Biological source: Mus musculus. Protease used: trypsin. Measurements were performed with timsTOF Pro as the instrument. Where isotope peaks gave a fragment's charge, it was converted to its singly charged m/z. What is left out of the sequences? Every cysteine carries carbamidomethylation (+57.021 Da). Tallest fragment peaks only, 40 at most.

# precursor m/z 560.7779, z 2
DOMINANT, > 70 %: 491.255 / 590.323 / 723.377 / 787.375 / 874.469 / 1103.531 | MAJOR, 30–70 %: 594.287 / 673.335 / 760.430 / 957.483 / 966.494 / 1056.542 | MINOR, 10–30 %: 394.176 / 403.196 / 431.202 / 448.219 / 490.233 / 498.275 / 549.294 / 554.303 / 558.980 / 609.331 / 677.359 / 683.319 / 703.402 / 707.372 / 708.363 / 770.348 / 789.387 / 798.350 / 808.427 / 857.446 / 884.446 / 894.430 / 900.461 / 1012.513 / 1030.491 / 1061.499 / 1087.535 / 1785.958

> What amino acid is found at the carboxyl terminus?
It is lysine (K).

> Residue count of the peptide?
9 amino acid residues.

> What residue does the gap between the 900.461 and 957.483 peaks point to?
A difference of 57.022 is observed; it matches glycine (G), residue mass 57.021.

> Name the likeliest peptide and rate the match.
YGLNIEM[+15.9949]HK
Conf.: firm, 98%

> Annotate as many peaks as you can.
431.202 -> y3, 448.219 -> b4, 609.331 -> y5-CH4SO, 673.335 -> y5, 723.377 -> y6-CH4SO, 770.348 -> y6-NH3, 787.375 -> y6, 900.461 -> y7, 957.483 -> y8

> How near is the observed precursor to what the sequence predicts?
m/z (calc) = 560.7764; error = +2.6 ppm.

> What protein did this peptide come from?
Transducin-like enhancer protein 1 (Tle1, Q62440), residues 69 to 77 (shared; other genes: 4).

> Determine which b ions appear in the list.
b4.